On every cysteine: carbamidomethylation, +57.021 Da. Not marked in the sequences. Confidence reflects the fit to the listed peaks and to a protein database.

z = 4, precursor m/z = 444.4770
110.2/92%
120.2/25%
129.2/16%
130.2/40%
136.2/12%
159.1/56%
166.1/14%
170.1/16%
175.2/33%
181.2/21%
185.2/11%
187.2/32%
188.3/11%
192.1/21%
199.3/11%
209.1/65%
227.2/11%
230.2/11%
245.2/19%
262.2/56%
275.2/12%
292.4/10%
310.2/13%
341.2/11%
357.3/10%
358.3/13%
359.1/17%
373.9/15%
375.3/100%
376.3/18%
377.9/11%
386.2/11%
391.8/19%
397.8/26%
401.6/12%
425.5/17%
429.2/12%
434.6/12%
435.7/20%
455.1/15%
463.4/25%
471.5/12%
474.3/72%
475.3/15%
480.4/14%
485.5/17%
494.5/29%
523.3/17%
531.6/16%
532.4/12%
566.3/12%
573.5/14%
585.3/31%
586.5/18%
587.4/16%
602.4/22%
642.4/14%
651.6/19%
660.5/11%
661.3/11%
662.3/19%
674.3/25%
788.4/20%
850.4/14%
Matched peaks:
| m/z | ion |
|---|---|
| 175.2 | y1 +R |
| 262.2 | y2 +S |
| 375.3 | y3 +L |
| 474.3 | y4 +V |
| 602.4 | y5 +Q |
| 788.4 | y6 +W |
| 463.4 | y7²⁺ +H |
| 209.1 | b2 +AH |
| 310.2 | b3 +T |
| 566.3 | b5 +QQ |
| 850.4 | b7 +FH |
| 494.5 | b8²⁺ +H |
| 651.6 | b10²⁺ +WQ |
| 358.3 | y3-NH3 |
| 585.3 | y5-NH3 |
| 357.3 | y3-H2O or b6²⁺ |
| 110.2 | imm. H |
| 120.2 | imm. F |
| 159.1 | imm. W |
| 376.3 | y3 iso1 |
| 475.3 | y4 iso1 |
Shortlist:
1) AHTQQFHHWQVLSR: very high, 99%
PTMs: none; Molecular formula: C80H115N27O20; Precursor error: -1.3 ppm; Share of listed intensity explained: 52%; Backbone bonds with an ion: 10 of 13; Residues the ladder does not order: A1-H2, F6-H7

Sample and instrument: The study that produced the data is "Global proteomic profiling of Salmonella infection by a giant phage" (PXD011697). Taxonomy: Salmonella phage SPN3US. Recorded for this sample: material: cells; medium: M9CA medium with glucose. Proteolytic enzyme: trypsin. Spectra from Orbitrap Fusion Lumos. Fragment tolerance: 0.5 m/z.